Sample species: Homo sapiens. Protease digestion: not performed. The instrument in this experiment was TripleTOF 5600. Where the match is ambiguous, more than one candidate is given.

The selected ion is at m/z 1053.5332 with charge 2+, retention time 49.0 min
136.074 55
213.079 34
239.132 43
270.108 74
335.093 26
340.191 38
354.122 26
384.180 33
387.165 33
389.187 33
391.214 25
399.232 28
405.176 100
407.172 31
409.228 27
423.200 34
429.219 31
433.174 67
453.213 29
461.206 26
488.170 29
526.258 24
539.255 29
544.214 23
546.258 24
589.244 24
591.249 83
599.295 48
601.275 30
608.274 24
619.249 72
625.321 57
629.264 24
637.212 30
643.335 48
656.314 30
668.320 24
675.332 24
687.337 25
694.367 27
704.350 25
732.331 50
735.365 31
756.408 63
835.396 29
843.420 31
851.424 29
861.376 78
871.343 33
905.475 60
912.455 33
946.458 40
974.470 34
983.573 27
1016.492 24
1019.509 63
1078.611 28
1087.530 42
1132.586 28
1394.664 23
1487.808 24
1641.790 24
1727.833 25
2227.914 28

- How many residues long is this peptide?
  Residue count: 18.

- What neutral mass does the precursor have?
  The m/z less the proton mass (1.00728), all multiplied by 2, is 2105.052 Da.

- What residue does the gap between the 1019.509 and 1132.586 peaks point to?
  Gap 113.077: leucine or isoleucine (L/I), residue mass 113.084.

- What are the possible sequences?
  #1 PDGYWIEILNPNKMATLM (firm)

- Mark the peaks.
  136.074 = imm. Y; 213.079 = b(2); 270.108 = b(3); 405.176 = a(4); 407.172 = internal GYW; 429.219 = internal WIE; 433.174 = b(4); 591.249 = a(5); 619.249 = b(5); 694.367 = y(6); 704.350 = a(6); 732.331 = b(6); 861.376 = b(7); 905.475 = y(8); 946.458 = a(8); 974.470 = b(8); 1019.509 = y(9); 1087.530 = b(9); 1132.586 = y(10); 1394.664 = b(12)-18; 1487.808 = y(13)

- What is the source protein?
  Lactoylglutathione lyase (GLO1, Q04760), residues 167 to 184.

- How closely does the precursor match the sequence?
  Calculated m/z 1053.5236 implies an error of +9.1 ppm.